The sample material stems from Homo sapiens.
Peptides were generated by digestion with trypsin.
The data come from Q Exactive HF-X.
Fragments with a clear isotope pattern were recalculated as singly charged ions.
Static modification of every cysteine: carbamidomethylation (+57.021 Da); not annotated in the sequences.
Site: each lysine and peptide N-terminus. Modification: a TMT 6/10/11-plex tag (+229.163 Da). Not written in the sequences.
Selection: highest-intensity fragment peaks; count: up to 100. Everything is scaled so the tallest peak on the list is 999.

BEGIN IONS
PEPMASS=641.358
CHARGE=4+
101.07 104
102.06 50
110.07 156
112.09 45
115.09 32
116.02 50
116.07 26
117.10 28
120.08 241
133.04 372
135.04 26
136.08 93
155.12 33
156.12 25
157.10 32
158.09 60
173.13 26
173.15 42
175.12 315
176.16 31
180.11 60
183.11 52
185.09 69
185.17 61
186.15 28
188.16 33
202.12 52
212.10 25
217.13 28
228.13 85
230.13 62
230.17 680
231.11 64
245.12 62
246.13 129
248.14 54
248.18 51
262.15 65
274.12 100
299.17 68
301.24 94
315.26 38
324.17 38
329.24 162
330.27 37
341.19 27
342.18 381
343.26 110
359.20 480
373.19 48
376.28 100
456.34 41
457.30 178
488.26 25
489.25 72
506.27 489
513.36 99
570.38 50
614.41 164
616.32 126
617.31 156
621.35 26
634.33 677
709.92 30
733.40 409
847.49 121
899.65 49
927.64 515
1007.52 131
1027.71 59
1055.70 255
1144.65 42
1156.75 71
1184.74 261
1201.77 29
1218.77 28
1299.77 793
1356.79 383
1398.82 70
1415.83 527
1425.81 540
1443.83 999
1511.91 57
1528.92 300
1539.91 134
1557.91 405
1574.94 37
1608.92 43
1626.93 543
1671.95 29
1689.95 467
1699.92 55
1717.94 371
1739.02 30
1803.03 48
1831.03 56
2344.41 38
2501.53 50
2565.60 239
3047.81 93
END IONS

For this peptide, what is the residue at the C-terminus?
The residue is arginine (R).

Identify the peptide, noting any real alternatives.
VQLKQEDGSLCLVQFPSR (confidence 0.99)

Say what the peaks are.
101.07 [Q immonium], 102.06 [E immonium], 112.09 [R-NH3 immonium], 120.08 [F immonium], 133.04 [C(cam) immonium], 157.10 [PS-CO internal], 158.09 [y1-NH3], 175.12 [y1], 180.11 [y3^2], 185.09 [PS internal], 228.13 [VQ internal], 230.17 [whole tag], 245.12 [y2-NH3], 246.13 [LC-CO internal], 262.15 [y2], 274.12 [LC internal], 301.24 [a1], 329.24 [b1], 341.19 [y3-H2O], 342.18 [y3-NH3], 359.20 [y3], 373.19 [CLV internal], 457.30 [b2], 488.26 [y4-H2O], 489.25 [y4-NH3], 506.27 [y4], 570.38 [b3], 616.32 [y5-H2O], 617.31 [y5-NH3], 634.33 [y5], 733.40 [y6], 899.65 [a4], 927.64 [b4], 1027.71 [a5], 1055.70 [b5], 1156.75 [a6], 1184.74 [b6], 1299.77 [b7], 1356.79 [b8], 1415.83 [a9], 1425.81 [b9-H2O], 1443.83 [b9], 1699.92 [b11-NH3]

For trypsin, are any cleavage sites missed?
Yes, 1; the enzyme did not cut after K4.